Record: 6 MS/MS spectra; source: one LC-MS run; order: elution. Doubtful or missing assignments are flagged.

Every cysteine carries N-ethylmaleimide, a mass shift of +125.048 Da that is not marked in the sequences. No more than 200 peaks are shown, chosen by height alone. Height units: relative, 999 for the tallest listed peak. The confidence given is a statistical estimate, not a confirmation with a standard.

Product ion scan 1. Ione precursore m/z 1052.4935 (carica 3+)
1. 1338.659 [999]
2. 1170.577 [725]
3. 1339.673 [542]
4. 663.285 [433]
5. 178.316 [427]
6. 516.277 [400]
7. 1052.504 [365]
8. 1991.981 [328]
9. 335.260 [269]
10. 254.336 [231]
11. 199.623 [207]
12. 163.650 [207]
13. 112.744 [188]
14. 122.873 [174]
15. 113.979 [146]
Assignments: 516.28 y5 | 1170.58 y12 | 1338.66 y14 +PA | 663.29 b7 | 1339.67 y14 M+1
Likeliest peptide: N[+0.9840]GGAPHQPQQQQQQSTTPAPAANAETPASNK [55%]

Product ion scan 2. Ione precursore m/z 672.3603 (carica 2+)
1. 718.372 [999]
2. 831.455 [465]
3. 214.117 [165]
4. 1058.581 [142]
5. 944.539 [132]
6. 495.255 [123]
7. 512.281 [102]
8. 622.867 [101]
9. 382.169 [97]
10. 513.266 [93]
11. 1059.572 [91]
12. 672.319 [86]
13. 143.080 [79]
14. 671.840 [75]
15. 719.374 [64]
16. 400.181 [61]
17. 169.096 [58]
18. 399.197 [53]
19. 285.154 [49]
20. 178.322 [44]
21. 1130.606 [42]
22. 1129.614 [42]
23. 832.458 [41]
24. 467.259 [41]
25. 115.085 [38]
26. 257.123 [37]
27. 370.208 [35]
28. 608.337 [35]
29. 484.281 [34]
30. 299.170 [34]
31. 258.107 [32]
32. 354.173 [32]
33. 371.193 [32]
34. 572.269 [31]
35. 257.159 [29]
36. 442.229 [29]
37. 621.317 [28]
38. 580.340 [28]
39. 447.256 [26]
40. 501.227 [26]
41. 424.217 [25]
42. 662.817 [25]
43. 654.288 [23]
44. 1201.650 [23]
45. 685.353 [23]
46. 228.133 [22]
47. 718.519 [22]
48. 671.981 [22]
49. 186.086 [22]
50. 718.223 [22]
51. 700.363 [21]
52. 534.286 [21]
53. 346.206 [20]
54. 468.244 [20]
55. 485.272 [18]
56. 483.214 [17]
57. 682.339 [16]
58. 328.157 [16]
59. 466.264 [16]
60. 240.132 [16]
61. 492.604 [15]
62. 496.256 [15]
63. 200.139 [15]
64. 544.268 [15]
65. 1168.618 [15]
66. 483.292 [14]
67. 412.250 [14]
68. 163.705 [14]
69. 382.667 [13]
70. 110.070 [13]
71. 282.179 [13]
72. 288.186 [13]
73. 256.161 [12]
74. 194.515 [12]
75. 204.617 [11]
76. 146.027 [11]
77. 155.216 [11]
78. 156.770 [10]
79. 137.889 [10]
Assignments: 346.21 y4 | 447.26 y5 +T | 534.29 y6 +S | 621.32 y7 +S | 718.37 y8 +P | 831.46 y9 +I | 944.54 y10 +I | 1059.57 y11 +N[+0.9840] | 1130.61 y12 +A | 1201.65 y13 +A | 143.08 b2 +AA | 214.12 b3 +A | 285.15 b4 +A | 400.18 b5 +N[+0.9840] | 513.27 b6 +I | 200.14 y2-H2O | 700.36 y8-H2O | 382.17 b5-H2O | 495.26 b6-H2O | 608.34 b7-H2O | 115.09 a2 | 257.16 a4 | 485.27 a6 | 258.11 int AAN[+0.9840] | 371.19 int AAN[+0.9840]I | 501.23 int PSSTGA | 496.26 b6-H2O M+1 | 719.37 y8 M+1 | 832.46 y9 M+1
Likeliest peptide: AAAAN[+0.9840]IIPSSTGAAK [99%]

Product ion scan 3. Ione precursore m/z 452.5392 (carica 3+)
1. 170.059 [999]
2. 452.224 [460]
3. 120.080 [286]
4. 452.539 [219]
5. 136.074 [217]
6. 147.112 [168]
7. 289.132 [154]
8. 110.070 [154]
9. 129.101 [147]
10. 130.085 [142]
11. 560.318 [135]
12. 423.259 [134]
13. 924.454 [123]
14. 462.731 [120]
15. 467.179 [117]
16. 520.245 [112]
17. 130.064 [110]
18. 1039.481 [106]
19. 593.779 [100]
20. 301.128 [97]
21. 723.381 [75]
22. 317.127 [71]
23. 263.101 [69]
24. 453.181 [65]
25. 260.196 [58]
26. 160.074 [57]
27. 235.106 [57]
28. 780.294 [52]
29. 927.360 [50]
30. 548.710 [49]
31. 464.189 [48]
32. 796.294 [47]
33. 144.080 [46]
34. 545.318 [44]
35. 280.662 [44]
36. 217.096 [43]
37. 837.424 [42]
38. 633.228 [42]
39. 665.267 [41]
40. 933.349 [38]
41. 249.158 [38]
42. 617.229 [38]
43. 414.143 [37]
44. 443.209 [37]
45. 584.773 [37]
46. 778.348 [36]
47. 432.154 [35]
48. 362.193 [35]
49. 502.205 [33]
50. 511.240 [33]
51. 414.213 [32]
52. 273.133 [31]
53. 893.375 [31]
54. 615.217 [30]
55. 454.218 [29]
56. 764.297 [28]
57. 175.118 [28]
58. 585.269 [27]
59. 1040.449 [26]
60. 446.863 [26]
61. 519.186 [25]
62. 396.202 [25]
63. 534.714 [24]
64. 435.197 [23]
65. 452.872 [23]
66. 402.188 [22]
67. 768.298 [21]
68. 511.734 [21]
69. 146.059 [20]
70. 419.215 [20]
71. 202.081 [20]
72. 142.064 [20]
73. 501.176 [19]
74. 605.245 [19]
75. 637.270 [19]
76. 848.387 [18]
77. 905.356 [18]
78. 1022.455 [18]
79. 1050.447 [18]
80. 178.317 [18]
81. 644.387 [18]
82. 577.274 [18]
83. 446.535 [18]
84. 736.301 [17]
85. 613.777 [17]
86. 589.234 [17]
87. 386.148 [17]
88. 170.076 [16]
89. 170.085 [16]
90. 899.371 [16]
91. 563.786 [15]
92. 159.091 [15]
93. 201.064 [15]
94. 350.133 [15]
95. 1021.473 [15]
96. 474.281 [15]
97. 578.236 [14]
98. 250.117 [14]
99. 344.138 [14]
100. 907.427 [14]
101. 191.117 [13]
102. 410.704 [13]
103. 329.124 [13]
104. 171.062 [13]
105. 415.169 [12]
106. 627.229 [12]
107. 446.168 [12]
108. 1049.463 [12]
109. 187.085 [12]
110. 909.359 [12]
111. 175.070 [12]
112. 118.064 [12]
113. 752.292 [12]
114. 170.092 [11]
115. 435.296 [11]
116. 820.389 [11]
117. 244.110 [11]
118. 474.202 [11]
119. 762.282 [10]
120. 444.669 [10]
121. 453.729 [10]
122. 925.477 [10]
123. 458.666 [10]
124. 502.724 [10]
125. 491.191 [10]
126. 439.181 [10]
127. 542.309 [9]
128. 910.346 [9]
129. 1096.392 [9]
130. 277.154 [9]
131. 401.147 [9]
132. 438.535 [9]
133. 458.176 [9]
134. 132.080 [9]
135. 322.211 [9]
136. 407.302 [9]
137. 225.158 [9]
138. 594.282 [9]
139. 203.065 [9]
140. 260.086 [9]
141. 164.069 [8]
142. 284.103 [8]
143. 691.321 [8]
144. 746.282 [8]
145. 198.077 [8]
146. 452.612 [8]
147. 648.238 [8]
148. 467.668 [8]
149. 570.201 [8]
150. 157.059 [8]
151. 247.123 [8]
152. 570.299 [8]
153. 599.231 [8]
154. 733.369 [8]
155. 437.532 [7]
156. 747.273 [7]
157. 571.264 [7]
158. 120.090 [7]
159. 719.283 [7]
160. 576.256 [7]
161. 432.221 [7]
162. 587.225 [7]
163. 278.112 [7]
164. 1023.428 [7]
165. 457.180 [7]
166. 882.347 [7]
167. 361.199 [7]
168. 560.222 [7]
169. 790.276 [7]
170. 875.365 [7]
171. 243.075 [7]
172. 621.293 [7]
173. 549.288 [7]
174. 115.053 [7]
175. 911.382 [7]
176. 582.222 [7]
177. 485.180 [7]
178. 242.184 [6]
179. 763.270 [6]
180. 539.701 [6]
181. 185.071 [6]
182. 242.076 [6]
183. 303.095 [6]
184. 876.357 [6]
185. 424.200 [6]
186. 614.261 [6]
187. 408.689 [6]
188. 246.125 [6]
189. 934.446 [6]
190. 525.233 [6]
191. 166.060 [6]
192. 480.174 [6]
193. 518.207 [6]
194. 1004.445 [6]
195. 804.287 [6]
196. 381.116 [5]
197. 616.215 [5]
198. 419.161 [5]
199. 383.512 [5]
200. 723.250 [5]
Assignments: no assignments
Likeliest peptide: unassigned

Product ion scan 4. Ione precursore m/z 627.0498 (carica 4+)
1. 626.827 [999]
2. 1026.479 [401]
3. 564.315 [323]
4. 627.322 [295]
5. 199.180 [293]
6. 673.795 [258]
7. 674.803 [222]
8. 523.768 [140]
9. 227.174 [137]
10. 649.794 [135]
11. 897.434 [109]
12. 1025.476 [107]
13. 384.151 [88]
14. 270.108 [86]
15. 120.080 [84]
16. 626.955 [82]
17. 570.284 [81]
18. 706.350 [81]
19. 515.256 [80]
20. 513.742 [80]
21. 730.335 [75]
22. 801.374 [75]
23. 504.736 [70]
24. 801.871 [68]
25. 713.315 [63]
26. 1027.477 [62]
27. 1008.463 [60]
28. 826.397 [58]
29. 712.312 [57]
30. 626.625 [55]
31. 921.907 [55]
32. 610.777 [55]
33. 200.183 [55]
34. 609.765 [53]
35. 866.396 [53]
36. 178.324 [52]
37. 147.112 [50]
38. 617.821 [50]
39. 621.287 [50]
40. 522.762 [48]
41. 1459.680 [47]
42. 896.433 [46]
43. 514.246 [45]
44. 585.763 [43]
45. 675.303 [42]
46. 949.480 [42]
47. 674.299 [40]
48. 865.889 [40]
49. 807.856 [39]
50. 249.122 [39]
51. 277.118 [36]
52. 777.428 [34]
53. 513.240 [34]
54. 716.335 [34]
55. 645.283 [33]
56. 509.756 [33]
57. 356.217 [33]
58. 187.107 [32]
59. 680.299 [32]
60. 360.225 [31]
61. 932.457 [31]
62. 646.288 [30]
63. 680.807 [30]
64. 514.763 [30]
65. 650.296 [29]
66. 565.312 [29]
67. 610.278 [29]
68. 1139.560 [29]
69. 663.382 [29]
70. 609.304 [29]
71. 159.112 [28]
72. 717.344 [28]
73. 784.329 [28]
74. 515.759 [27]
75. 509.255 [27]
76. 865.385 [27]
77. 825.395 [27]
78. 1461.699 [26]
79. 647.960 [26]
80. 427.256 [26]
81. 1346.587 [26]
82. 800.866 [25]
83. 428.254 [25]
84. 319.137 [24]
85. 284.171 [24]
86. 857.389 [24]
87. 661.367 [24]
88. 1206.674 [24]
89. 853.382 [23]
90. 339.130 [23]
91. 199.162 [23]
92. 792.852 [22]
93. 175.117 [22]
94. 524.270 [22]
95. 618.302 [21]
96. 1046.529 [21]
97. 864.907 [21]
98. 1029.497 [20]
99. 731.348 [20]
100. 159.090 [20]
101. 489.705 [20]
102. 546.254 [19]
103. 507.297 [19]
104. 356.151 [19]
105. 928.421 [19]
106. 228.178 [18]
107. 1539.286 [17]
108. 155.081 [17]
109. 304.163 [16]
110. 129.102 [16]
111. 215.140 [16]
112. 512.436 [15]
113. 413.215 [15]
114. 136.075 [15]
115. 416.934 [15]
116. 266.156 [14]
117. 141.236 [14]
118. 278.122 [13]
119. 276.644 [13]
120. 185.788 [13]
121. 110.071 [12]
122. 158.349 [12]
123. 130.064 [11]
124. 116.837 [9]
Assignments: 147.11 y1 +K | 360.23 y3 +NV | 507.30 y4 +F | 564.32 y5 +G | 663.38 y6 +V | 777.43 y7 +N | 949.48 y9 +GD | 1046.53 y10 +P | 523.77 y10++ | 187.11 b2 +SV | 609.77 b10++ | 645.28 b11++ +A | 1346.59 b12 +G | 673.80 b12++ | 1459.68 b13 +L | 730.34 b13++ | 921.91 b17++ | 647.96 b18+++ +V | 129.10 y1-H2O | 932.46 y9-NH3 | 1029.50 y10-NH3 | 514.76 y10-H2O++ | 515.26 y10-NH3++ | 1025.48 b9-CH4SO | 159.11 a2 | 270.11 int PGD | 304.16 int VGF | 384.15 int PGDN | 110.07 imm. H | 120.08 imm. F | 515.76 y10-NH3++ M+1 | 524.27 y10++ M+1 | 674.30 b12++ M+1
Likeliest peptide: SVE[-18.0106]M[+15.9949]HHEQLEAGLPGDNVGFNVK [25%]; SVEM[+15.9949]HHE[-18.0106]QLEAGLPGDNVGFNVK [25%]; SVEM[+15.9949]HHEQLE[-18.0106]AGLPGDNVGFNVK [25%]; SVE[-18.0106]MHH[+15.9949]EQLEAGLPGDNVGFNVK [5%]
Localization is not certain.

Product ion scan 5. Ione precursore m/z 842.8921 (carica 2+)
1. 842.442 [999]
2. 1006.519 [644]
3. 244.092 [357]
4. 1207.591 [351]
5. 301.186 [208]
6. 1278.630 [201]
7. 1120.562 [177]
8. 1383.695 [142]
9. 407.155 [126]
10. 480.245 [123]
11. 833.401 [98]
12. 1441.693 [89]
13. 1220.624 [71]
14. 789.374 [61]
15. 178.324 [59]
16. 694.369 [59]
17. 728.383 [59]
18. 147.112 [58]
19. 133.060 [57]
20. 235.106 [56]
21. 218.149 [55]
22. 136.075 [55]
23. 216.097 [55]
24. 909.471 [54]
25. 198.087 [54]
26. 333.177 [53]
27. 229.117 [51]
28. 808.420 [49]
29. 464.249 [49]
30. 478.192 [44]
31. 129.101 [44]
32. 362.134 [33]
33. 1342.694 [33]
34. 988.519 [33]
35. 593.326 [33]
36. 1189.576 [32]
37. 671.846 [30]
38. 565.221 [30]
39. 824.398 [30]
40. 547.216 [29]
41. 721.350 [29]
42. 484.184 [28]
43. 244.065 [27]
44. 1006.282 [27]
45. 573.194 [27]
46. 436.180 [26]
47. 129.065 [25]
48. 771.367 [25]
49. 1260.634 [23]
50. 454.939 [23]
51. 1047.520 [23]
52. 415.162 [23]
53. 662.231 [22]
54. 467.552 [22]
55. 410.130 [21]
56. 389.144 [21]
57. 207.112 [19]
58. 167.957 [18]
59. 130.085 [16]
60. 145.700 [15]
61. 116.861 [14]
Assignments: 147.11 y1 +K | 218.15 y2 +A | 333.18 y3 +D | 480.25 y4 +F | 593.33 y5 +I | 694.37 y6 +T | 808.42 y7 +N | 909.47 y8 +T | 1006.52 y9 +P | 1120.56 y10 +N | 1207.59 y11 +S | 1278.63 y12 +A | 1441.69 y13 +Y | 721.35 y13++ | 244.09 b2 +N[+0.9840]Q | 407.16 b3 +Y | 478.19 b4 +A | 565.22 b5 +S | 129.10 y1-H2O | 130.09 y1-NH3 | 1189.58 y11-H2O | 389.14 b3-H2O | 547.22 b5-H2O | 216.10 a2 | 207.11 int YA-CO | 235.11 int YA | 436.18 int YASN | 136.08 imm. Y
Likeliest peptide: N[+0.9840]QYASNPTNTIFDAK [75%]; NQ[+0.9840]YASNPTNTIFDAK [20%]
Localization is not certain.

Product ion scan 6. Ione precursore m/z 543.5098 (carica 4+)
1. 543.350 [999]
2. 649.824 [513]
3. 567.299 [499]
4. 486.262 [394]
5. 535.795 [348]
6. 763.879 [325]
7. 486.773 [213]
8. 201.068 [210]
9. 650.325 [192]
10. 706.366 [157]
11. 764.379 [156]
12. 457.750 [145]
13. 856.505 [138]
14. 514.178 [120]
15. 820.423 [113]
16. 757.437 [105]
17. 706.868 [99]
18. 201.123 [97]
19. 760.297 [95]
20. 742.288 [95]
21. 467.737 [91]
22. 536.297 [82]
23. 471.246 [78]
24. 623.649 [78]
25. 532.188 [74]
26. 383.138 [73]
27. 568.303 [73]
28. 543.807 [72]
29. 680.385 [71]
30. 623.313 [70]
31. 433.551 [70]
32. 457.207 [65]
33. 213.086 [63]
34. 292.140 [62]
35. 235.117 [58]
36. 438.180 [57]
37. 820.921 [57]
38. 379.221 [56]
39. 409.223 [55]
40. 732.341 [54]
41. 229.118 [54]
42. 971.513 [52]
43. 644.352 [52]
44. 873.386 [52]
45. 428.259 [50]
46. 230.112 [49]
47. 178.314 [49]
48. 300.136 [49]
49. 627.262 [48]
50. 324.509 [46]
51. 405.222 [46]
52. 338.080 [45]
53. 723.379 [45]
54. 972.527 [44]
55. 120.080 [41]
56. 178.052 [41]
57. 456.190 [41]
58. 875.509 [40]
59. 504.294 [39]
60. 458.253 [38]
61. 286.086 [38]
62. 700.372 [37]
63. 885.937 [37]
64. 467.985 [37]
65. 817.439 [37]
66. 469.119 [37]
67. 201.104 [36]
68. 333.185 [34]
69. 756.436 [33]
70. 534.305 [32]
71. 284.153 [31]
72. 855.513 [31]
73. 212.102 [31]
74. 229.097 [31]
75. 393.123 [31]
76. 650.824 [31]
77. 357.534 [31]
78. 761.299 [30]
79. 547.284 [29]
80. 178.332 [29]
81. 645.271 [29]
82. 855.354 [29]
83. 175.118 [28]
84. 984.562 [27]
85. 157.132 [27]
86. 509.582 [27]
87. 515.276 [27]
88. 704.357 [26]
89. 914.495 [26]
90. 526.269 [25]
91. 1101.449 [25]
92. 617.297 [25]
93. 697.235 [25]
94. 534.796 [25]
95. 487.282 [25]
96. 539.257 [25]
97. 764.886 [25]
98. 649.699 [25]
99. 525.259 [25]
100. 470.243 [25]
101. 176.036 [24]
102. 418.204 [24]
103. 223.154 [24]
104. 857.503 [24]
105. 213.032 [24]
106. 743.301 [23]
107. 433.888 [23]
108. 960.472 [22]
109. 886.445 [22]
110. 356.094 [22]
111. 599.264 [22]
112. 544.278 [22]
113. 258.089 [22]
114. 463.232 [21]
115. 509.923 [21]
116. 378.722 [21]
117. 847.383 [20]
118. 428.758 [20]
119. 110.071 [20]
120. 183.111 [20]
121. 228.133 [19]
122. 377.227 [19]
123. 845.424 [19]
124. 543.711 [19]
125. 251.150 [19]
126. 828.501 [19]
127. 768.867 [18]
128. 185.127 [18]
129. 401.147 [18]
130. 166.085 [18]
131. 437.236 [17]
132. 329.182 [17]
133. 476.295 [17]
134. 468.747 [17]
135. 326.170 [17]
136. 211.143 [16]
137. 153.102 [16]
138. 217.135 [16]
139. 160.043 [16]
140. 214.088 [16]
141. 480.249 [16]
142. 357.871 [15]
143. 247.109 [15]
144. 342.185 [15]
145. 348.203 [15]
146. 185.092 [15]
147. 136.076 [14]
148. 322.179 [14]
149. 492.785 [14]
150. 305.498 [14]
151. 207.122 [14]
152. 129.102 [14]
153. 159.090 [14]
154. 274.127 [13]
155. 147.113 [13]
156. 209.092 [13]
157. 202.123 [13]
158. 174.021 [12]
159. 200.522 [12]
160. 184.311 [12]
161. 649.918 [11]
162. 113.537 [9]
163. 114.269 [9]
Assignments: 175.12 y1 +R | 333.19 y3 +TG | 470.24 y4 +H | 567.30 y5 +P | 284.15 y5++ | 680.39 y6 +I | 817.44 y7 +H | 409.22 y7++ | 914.50 y8 +P | 457.75 y8++ | 971.51 y9 +G | 486.26 y9++ | 324.51 y9+++ | 535.80 y10++ +V | 357.53 y10+++ | 649.82 y11++ +C | 433.55 y11+++ | 706.37 y12++ +L | 471.25 y12+++ | 763.88 y13++ +D | 509.58 y13+++ | 820.42 y14++ +I | 547.28 y14+++ | 286.09 b2 +CG | 383.14 b3 +P | 201.07 a1 | 258.09 a2 | 201.12 int ID-CO | 207.12 int PH-CO | 211.14 int IP | 223.15 int HI-CO | 229.12 int ID | 235.12 int PH | 251.15 int HI | 292.14 int GPH | 348.20 int PHI | 405.22 int GPHI | 110.07 imm. H | 202.12 int ID-CO M+1 | 357.87 y10+++ M+1 | 433.89 y11+++ M+1 | 458.25 y8++ M+1 | 536.30 y10++ M+1 | 568.30 y5 M+1 | 650.33 y11++ M+1 | 650.82 y11++ M+2 | 706.87 y12++ M+1 | 764.38 y13++ M+1 | 764.89 y13++ M+2 | 820.92 y14++ M+1
Likeliest peptide: CGPM[+15.9949]IDLCVGPHIPHTGR as its M+2 isotope [90%]

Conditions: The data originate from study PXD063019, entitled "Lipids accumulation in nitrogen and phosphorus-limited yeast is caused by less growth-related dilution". The study's record names Yarrowia lipolytica and Rhodotorula toruloides. Sample conditions: strain: IFO0880; material: cells; method: label-free data-dependent acquisition, Orbitrap Fusion Lumos. Digest: trypsin. The fragmentation method was HCD.